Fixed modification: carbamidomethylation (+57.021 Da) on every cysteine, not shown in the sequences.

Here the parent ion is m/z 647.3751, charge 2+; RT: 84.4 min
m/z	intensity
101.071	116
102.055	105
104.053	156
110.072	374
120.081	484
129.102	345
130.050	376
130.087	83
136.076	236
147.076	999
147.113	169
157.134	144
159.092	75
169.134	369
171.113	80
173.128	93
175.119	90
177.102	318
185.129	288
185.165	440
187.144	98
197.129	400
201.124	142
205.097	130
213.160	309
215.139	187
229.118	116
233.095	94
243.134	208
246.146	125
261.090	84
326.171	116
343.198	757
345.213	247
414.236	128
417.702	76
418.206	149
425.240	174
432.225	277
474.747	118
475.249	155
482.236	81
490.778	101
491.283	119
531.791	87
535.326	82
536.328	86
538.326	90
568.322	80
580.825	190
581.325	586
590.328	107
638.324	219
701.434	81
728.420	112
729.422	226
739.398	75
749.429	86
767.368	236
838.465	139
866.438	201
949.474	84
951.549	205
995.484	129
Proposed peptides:
  DKVAPVEVIPVQ (confidence 99%)
Modified residues: none; Elemental formula: C59H100N14O18; Explained intensity: 27%; Species: Nematostella vectensis
Annotation:
mz,ion
147.08,y1
246.15,y2
343.20,b3
414.24,b4
739.40,b7
838.47,b8
951.55,b9
130.05,y1-NH3
229.12,y2-NH3
538.33,y5-NH3
326.17,b3-NH3
425.24,int. PVEV
101.07,imm. Q
102.06,imm. E

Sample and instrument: The biological material was derived from Nematostella vectensis. The study compares proteomes, especially toxin abundances, across life stages of the sea anemone Nematostella vectensis. Unfertilized eggs (4 replicates) were re-run separately from other stages to avoid carry-over of abundant adult toxins, and one adult female sample was re-run for comparability with the earlier dataset. Digestion of the proteins employed trypsin. The mass spectrometer used was Q Exactive, with HCD as the fragmentation method.